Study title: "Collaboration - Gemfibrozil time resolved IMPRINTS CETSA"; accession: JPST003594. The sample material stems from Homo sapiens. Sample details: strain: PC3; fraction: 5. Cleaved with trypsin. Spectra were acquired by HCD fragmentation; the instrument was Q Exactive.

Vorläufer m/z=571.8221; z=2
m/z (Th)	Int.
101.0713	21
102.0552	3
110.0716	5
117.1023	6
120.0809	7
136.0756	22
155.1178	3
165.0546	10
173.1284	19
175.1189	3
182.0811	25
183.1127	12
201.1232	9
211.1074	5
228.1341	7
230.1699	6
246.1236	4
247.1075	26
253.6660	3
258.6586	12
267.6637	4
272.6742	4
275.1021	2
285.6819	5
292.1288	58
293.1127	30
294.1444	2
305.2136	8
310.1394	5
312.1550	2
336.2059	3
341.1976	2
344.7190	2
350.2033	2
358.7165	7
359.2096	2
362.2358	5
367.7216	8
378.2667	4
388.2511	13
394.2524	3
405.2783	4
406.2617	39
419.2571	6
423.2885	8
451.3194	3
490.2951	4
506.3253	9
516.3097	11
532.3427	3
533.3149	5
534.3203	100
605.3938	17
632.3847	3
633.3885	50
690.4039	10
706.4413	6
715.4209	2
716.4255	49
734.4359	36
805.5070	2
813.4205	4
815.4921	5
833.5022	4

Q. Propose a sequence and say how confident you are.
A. (+304.21)-TQVTVQY, 0.99

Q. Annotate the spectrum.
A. 534.3203 b2+, 292.1288 y2-H2O+, 633.3885 b3+, 716.4255 b4-H2O+, 406.2617 b1+, 734.4359 b4+, 293.1127 y2-NH3+, 182.0811 y1+, 136.0756 Y immonium, 101.0713 Q immonium, 173.1284 internal VT-CO, 605.3938 a3+, 183.1127 internal VT-H2O, 516.3097 b2-H2O+, 201.1232 internal VT, 506.3253 a2+, 305.2136 intact tag, 228.1341 internal QV, 706.4413 a4+, 310.1394 y2+, 815.4921 b5-H2O+, 378.2667 a1+, 833.5022 b5+, 805.5070 a5+

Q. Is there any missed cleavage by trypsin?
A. The peptide contains none.

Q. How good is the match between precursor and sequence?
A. Since the calculated m/z is 571.8225, the error works out to -0.6 ppm.

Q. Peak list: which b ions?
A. b1, b2, b3, b4 and b5.